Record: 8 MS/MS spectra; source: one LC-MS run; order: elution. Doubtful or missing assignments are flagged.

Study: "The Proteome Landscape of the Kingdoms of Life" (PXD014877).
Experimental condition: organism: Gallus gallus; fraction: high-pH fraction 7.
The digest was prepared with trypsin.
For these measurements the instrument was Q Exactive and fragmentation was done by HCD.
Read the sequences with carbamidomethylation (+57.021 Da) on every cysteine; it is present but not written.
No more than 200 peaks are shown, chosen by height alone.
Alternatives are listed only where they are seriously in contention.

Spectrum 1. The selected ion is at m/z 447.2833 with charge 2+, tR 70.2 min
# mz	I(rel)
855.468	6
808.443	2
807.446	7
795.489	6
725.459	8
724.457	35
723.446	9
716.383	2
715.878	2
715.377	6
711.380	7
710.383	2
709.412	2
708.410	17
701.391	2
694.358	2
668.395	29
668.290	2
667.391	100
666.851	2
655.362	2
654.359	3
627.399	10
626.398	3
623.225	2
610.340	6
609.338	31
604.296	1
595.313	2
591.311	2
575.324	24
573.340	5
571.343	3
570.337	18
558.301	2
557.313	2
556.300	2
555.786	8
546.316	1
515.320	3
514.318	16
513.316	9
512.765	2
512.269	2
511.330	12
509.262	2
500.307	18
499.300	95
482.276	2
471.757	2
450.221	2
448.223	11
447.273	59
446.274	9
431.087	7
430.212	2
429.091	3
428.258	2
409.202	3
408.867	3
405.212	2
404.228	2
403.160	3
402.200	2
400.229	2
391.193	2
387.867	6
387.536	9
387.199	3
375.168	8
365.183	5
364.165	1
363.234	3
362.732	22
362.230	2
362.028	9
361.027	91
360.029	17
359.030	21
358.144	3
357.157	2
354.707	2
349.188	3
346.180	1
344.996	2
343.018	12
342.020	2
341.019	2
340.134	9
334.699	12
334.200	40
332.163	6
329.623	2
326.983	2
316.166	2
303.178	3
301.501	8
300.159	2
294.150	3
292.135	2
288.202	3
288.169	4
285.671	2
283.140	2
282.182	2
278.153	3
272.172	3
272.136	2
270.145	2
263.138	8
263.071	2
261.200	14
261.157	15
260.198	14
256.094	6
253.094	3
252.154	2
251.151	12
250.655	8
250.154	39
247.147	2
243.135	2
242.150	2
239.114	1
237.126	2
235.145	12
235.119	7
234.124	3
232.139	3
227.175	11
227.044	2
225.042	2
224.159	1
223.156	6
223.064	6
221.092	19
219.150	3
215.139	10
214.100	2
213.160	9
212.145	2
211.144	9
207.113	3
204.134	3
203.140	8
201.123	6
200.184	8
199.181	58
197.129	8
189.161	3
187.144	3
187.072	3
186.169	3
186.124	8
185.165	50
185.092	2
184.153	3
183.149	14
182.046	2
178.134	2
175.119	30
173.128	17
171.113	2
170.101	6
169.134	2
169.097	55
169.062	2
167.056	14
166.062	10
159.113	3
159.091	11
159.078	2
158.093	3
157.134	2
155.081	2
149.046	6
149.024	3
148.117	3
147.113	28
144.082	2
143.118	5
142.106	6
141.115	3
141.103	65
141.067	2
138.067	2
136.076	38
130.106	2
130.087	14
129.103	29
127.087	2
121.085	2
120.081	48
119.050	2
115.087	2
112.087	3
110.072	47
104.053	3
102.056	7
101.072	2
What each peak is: no assignments
Candidate sequences: unassigned
Precursor neutral mass: 892.552 Da

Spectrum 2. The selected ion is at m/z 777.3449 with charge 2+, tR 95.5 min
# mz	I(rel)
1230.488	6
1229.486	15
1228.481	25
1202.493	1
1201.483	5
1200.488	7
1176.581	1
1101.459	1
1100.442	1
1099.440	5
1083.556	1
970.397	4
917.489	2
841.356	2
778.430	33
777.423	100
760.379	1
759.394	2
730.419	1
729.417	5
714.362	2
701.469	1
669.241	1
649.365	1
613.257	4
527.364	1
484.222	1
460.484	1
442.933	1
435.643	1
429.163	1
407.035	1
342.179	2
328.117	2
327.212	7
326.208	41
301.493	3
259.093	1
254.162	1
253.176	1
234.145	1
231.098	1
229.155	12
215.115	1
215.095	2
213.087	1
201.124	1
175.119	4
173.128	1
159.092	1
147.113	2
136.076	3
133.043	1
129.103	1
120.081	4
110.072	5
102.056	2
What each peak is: 229.155 = y2; 326.208 = y3; 254.162 = b2; 484.222 = b4; 613.257 = b5; 841.356 = b7; 970.397 = b8; 1099.440 = b9; 1228.481 = b10; 1200.488 = a10; 213.087 = internal PD; 231.098 = internal EE-CO; 259.093 = internal EE; 328.117 = internal PDD; 102.056 = Imm-E; 327.212 = y3 13C; 1100.442 = b9 13C; 1201.483 = a10 13C; 1202.493 = a10 13C2; 1229.486 = b10 13C; 1230.488 = b10 13C2
Candidate sequences:
1. RPDDEPMEEEPPL (confidence 0.95)
Modifications: none; Molecular formula: C65H100N16O26S; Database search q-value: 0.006; Organism: Gallus gallus; Precursor neutral mass: 1552.675 Da

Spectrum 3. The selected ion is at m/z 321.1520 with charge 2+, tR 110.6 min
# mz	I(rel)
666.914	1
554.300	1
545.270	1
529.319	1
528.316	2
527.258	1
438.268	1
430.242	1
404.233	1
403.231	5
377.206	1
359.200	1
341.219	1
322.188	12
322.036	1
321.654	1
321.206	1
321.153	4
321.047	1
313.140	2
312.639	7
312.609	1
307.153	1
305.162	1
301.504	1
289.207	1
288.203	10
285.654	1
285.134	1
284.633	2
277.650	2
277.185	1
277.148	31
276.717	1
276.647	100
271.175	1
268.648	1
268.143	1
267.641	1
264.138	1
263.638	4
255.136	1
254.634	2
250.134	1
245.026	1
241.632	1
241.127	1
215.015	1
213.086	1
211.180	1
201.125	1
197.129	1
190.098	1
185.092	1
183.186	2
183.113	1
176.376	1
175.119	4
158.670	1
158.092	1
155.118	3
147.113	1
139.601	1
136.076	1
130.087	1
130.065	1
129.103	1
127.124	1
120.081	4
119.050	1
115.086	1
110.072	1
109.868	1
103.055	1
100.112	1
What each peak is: no assignments
Candidate sequences: unassigned
Precursor neutral mass: 640.289 Da

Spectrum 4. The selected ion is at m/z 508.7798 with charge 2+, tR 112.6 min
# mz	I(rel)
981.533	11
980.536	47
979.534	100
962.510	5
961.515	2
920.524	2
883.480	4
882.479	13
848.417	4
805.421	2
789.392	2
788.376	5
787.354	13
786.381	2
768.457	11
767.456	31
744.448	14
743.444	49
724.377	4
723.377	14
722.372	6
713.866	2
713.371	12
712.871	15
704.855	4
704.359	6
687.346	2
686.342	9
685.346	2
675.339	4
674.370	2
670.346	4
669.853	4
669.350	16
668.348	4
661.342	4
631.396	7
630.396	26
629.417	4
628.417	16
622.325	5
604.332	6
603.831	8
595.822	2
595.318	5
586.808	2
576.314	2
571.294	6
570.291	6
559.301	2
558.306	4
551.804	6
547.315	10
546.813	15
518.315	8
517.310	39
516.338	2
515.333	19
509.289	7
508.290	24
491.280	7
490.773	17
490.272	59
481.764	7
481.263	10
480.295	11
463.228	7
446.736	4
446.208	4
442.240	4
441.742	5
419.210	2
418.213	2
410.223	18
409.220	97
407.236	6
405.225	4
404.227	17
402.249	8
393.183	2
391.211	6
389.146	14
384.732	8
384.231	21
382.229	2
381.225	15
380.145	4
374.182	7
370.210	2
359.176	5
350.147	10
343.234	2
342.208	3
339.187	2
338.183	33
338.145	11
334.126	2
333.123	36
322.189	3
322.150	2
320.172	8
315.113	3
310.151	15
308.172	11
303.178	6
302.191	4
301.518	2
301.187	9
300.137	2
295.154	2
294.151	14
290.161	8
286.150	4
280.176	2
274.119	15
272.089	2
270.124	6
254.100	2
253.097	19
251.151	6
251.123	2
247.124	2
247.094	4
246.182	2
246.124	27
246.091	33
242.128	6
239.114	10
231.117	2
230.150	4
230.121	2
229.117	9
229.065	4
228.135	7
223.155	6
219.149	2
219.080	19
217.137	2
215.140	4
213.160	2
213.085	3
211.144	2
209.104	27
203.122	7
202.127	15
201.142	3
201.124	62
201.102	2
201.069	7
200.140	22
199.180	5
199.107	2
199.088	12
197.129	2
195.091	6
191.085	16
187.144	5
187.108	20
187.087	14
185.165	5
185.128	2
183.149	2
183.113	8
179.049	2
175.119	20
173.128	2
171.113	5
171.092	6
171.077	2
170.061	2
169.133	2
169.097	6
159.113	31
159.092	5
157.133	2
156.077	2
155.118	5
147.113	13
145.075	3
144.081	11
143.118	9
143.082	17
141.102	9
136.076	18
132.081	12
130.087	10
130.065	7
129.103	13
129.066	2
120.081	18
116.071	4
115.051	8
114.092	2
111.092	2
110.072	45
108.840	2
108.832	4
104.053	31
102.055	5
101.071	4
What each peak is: 175.119 = y1; 402.249 = y3; 515.333 = y4; 628.417 = y5; 743.444 = y6; 274.119 = b2; 389.146 = b3; 246.124 = a2; 159.092 = Imm-W; 247.124 = a2 13C; 516.338 = y4 13C; 629.417 = y5 13C; 744.448 = y6 13C
Candidate sequences:
1. WSDILNLR (confidence 0.60)
Precursor neutral mass: 1015.545 Da
Another precursor seems to contribute: VSMNLPDHIITQR (3+), giving 187.108 = b2; 303.178 = y2; 404.227 = y3; 517.310 = y4; 630.396 = y5; 767.456 = y6; 882.479 = y7; 979.534 = y8

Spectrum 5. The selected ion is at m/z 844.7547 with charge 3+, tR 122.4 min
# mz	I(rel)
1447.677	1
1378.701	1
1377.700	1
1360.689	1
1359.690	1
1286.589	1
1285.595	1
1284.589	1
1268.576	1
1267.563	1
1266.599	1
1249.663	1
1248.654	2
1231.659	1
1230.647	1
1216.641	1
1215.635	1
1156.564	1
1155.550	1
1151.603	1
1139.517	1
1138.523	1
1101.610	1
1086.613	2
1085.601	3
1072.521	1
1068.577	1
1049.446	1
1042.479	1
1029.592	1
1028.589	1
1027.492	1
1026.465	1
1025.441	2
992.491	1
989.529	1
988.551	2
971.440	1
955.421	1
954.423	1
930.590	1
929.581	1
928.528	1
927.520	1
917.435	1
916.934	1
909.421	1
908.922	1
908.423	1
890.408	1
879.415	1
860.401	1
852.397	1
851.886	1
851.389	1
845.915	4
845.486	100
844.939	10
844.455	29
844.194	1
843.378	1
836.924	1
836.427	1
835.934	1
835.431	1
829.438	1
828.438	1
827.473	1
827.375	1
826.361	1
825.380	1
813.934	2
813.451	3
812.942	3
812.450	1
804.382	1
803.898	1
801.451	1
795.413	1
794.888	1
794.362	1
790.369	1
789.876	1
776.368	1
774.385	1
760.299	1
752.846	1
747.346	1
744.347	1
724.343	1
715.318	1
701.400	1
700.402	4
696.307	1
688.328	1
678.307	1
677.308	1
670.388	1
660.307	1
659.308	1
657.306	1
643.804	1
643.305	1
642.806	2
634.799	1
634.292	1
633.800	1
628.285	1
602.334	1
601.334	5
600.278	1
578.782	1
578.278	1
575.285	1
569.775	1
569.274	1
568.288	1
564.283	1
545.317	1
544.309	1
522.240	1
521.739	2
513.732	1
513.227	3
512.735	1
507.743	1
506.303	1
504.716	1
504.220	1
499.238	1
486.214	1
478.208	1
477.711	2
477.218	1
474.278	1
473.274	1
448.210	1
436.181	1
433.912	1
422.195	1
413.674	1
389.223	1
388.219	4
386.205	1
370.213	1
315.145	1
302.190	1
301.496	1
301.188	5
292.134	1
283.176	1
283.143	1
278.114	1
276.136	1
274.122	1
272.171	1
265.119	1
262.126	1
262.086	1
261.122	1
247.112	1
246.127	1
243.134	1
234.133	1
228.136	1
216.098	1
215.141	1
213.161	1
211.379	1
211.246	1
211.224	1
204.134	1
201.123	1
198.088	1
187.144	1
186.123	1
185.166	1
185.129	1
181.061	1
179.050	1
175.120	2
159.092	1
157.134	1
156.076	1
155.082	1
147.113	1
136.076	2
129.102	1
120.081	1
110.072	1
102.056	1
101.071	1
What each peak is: no assignments
Candidate sequences: unassigned
Precursor neutral mass: 2531.242 Da

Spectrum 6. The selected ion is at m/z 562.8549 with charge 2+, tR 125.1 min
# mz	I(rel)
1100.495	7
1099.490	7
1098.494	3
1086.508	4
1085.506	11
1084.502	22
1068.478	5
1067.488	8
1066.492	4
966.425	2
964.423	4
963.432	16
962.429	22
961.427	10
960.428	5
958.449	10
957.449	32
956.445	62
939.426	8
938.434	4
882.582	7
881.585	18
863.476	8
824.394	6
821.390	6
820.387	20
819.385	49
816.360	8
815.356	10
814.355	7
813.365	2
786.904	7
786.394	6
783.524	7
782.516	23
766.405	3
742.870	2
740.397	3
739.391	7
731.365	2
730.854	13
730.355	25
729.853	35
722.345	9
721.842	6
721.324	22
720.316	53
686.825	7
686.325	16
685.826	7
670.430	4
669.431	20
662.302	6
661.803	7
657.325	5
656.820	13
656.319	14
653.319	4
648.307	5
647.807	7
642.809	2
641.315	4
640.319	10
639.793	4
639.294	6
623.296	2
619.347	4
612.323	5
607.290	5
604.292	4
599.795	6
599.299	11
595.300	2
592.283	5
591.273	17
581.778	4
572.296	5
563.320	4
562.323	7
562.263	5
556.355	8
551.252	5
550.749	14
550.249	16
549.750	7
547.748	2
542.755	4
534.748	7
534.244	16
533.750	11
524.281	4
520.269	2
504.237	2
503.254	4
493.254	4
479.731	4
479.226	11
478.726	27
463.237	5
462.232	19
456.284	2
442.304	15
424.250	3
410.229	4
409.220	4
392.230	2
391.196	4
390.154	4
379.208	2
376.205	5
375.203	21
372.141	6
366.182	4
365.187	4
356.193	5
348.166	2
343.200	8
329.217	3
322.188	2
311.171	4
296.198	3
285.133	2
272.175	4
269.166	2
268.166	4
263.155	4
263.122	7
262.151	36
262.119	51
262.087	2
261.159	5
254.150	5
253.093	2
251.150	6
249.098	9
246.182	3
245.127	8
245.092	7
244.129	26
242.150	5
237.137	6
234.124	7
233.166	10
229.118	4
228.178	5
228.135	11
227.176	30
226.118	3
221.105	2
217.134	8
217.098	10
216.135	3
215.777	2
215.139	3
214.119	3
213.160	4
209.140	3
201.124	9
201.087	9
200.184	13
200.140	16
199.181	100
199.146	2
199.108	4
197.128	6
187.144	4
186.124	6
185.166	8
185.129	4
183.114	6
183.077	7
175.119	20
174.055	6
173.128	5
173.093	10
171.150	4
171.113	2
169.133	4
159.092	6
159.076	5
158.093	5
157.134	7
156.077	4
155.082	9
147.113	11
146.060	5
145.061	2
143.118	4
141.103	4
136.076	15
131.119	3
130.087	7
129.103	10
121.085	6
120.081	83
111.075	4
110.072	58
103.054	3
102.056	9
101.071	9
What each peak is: 147.113 = y1; 246.182 = y2; 442.304 = y4; 556.355 = y5; 669.431 = y6; 782.516 = y7; 881.585 = y8; 145.061 = b2; 244.129 = b3; 343.200 = b4; 456.284 = b5; 129.103 = y1-H2O; 130.087 = y1-NH3; 226.118 = b3-H2O; 216.135 = a3; 670.430 = y6 13C; 783.524 = y7 13C; 882.582 = y8 13C
Candidate sequences:
1. SGVVLLNPVVK (confidence 0.90)
Modifications: none; Molecular formula: C52H93N13O14; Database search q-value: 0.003; Organism: Gallus gallus; Precursor neutral mass: 1123.695 Da

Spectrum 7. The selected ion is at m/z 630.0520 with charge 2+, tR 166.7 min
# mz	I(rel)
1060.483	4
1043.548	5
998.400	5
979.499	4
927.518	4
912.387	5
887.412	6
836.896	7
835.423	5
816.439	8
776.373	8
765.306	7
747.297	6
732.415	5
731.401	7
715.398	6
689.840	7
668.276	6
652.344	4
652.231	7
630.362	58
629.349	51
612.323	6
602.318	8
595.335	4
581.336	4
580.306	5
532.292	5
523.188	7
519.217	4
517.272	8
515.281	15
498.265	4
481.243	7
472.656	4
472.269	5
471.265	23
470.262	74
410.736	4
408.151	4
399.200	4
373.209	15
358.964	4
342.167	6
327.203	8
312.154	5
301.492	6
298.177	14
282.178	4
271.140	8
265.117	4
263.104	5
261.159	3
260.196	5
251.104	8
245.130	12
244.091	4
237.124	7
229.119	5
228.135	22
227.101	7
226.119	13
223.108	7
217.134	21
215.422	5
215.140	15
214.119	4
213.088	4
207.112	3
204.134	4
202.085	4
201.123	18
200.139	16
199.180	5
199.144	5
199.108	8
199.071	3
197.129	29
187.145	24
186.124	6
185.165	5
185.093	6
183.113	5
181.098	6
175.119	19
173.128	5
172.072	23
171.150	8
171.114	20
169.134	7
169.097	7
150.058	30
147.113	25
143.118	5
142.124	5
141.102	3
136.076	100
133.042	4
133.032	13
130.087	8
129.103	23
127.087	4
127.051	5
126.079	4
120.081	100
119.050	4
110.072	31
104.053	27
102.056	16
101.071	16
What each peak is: no assignments
Candidate sequences: unassigned
Precursor neutral mass: 1258.089 Da

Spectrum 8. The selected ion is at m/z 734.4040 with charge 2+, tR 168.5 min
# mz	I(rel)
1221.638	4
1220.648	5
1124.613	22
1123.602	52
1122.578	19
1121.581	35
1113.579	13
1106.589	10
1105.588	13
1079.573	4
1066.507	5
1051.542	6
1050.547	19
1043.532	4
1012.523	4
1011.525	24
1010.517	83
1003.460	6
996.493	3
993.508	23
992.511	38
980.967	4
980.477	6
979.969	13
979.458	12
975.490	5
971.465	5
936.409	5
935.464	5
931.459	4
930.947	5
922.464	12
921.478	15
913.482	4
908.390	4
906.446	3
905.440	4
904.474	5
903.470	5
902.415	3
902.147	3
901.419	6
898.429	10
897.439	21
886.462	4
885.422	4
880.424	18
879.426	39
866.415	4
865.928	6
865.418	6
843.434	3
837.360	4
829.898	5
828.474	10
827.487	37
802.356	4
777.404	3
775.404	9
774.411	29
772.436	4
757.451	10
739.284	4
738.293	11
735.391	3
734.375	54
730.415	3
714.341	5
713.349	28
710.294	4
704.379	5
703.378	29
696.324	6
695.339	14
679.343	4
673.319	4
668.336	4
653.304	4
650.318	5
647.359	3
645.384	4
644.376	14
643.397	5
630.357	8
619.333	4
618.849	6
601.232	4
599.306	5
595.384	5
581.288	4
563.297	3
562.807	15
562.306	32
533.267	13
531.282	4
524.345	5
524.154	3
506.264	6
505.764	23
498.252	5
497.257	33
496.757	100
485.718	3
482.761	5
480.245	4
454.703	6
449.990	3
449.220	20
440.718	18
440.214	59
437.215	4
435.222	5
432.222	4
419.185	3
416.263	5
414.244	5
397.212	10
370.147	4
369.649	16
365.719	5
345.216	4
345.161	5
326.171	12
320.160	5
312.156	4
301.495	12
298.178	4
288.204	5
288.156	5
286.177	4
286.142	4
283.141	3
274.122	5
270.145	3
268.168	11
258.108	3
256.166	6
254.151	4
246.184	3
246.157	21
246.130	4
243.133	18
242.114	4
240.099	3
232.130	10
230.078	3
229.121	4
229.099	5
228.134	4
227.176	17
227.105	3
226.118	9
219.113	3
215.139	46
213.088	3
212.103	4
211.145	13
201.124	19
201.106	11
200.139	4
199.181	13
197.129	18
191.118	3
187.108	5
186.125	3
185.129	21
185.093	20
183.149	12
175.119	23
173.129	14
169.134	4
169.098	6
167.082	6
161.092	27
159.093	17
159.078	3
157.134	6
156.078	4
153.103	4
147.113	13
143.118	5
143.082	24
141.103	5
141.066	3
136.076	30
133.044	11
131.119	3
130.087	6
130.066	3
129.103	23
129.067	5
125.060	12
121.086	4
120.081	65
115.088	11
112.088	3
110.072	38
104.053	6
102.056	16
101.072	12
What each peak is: no assignments
Candidate sequences: unknown
Precursor neutral mass: 1466.793 Da